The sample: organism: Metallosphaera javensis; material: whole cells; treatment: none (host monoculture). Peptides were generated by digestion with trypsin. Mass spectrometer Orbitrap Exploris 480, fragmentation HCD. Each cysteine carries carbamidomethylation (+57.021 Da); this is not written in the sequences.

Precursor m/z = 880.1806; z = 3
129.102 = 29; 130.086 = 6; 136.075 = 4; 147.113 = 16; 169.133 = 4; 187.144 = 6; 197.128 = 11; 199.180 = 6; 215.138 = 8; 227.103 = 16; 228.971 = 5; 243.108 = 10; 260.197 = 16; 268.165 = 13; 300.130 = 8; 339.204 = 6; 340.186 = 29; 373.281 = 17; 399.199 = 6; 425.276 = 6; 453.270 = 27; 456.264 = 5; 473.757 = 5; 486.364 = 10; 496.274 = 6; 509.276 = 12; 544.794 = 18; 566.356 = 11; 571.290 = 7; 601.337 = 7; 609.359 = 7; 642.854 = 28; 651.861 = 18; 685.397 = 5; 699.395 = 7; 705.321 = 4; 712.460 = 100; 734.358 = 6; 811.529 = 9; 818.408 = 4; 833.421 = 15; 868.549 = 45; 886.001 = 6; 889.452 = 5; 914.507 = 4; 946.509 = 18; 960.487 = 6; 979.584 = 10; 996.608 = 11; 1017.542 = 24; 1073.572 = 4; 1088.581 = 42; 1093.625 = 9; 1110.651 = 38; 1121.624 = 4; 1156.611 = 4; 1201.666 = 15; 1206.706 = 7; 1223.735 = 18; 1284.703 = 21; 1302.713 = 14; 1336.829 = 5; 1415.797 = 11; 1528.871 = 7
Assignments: y6 at 712.460, y8 at 868.549, b10 at 1088.581, y10 at 1110.651, y1-H2O at 129.102, internal-PEI at 340.186, b12-H2O^2 at 642.854, internal-PEII at 453.270, b9 at 1017.542, b12-H2O at 1284.703, b10^2 at 544.794, y11 at 1223.735, b8 at 946.509, b12^2 at 651.861, y3 at 373.281, y2 at 260.197, y1 at 147.113, internal-PE at 227.103, b7 at 833.421, b11 at 1201.666, b12 at 1302.713, b9^2 at 509.276, b13 at 1415.797, y9 at 996.608, internal-PV at 197.128, internal-PEIII at 566.356, y9-NH3 at 979.584, internal-NQ at 243.108, y4 at 486.364, y10-NH3 at 1093.625, y7 at 811.529, internal-NQG at 300.130, internal-LT at 215.138, b5 at 571.290, b11^2 at 601.337, b13-H2O^2 at 699.395, y11-NH3 at 1206.706, b14 at 1528.871, b6 at 734.358, y3^2 at 187.144, internal-NQGV at 399.199, y1-NH3 at 130.086, b16^2 at 886.001, b4 at 456.264, b8^2 at 473.757, y12 at 1336.829, imm(Y) at 136.075, b17^2 at 914.507, internal-PV-CO at 169.133
Best candidate: KPVMN[Deamidated]YVLAALTLLNQGVPEIIIK (prob. 0.98)
Mods: deamidation on N5
Elemental formula: C123H208N28O33S
Matched intensity: 90%
Bonds covered: 19 of 23
Measured neutral mass: 2637.520 Da
Order not shown by the fragments: K1-M4, P19-E20